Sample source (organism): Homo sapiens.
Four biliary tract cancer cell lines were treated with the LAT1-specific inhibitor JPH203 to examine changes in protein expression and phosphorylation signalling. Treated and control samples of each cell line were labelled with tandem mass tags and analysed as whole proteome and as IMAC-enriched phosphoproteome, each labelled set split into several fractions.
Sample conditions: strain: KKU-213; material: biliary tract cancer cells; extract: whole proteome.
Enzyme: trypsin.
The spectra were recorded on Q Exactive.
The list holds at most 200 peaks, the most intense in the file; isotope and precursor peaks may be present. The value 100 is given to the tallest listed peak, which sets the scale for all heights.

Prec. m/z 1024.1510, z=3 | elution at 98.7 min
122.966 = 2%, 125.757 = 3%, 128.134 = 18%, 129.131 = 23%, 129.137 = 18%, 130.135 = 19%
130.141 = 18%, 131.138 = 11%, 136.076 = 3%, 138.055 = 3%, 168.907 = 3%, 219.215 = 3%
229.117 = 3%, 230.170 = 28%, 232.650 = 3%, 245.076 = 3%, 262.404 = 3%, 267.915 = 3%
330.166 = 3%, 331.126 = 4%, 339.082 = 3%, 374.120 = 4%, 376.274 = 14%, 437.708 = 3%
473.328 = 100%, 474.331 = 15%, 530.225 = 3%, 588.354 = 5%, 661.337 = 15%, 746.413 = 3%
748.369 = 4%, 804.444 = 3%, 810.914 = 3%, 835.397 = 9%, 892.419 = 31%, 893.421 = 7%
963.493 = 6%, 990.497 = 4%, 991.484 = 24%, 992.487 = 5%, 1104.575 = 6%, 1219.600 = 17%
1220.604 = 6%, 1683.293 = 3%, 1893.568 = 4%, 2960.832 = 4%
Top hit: (+229.16)-ATGSDSSGVIDLTMDDEESGASQDPK(+229.16), 0.90
Precursor error: -0.8 ppm
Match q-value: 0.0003
Protein match: Activating transcription factor 7-interacting protein 1 (ATF7IP, Q6VMQ6)
Location: 958-983
Organism: Homo sapiens
Measured neutral mass: 3069.431 Da
Explained peaks:
  128.134 reporter
  129.131 reporter
  129.137 reporter
  130.135 reporter
  130.141 reporter
  131.138 reporter
  229.117 int ID
  230.170 whole tag
  245.076 int DE
  330.166 int DLT
  331.126 int SQD
  374.120 int DEE
  376.274 y1
  473.328 y2
  474.331 y2 isotope
  588.354 y3
  661.337 b5
  748.369 b6
  835.397 b7
  892.419 b8
  893.421 b8 isotope
  963.493 a9
  991.484 b9
  992.487 b9 isotope
  1104.575 b10
  1219.600 b11
  1220.604 b11 isotope